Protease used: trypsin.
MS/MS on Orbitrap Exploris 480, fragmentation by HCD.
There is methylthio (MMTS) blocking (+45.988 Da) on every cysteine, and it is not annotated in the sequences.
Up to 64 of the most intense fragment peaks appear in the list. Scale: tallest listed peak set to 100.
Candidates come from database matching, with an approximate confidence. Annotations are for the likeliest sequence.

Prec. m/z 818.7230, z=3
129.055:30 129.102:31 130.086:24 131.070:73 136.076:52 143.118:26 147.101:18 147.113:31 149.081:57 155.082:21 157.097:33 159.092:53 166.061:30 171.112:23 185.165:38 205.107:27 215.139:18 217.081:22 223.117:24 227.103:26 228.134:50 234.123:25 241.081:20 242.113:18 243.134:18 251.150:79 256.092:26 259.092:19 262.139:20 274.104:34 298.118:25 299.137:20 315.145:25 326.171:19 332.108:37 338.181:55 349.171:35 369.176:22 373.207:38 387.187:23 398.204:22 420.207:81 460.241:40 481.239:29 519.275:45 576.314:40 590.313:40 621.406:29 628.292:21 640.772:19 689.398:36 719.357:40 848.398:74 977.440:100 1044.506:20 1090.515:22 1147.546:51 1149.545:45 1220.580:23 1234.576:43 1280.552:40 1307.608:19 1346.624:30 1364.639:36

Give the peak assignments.
147.113 (y1 +K); 262.139 (y2 +D); 349.171 (y3 +S); 420.207 (y4 +A); 519.275 (y5 +V); 590.313 (y6 +A); 719.357 (y7 +E); 848.398 (y8 +E); 977.440 (y9 +E); 1090.515 (y10 +L); 1147.546 (y11 +G); 1234.576 (y12 +S); 251.150 (b2 +IH); 576.314 (b5 +PEV); 689.398 (b6 +L); 1149.545 (b10); 1220.580 (b11 +A); 1307.608 (b12 +S); 1364.639 (b13 +G); 129.102 (y1-H2O); 130.086 (y1-NH3); 1346.624 (b13-H2O); 143.118 (internal GL-CO); 171.112 (internal GL); 215.139 (internal LE-CO); 217.081 (internal TD); 227.103 (internal PE); 241.081 (internal EE-H2O); 243.134 (internal LE); 256.092 (internal DAS-H2O); 259.092 (internal EE); 274.104 (internal DAS); 326.171 (internal PEV); 332.108 (internal TDD); 387.187 (internal SGLE)

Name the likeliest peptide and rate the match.
#1 IHPEVLETDDASGLEEEAVASDK (confidence 99%)

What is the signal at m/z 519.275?
The peak at m/z 519.275 is the ion y5, which here means the last 5 residues (VASDK), charge 1+.

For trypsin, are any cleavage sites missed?
Zero.

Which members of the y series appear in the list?
y1, y2, y3, y4, y5, y6, y7, y8, y9, y10, y11 and y12.